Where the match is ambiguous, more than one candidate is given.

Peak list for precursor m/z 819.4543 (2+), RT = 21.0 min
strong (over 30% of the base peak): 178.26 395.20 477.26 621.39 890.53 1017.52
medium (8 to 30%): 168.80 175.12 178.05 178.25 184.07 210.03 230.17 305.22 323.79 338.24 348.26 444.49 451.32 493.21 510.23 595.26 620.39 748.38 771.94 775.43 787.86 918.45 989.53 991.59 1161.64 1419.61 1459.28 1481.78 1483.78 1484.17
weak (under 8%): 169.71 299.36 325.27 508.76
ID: [TMTpro]-GDP[Oxidation]GTP[Oxidation]GVP[Oxidation]GK[TMTpro] (75%); or none of these (25%)
Precursor neutral mass: 1636.894 Da
Assignments: 621.39 = y3; 477.26 = b2; 890.53 = y6; 1017.52 = b8; 918.45 = b7; 748.38 = b5; 1161.64 = y9; 989.53 = a8; 305.22 = intact tag; 991.59 = y7; 451.32 = y1

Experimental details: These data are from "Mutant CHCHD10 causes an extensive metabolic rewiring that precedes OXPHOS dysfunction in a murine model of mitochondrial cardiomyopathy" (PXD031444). The analysed material came from Mus musculus. The sample: material: heart. Digestion was done with trypsin. The instrument in this experiment was Orbitrap Fusion Lumos; ions were fragmented by HCD.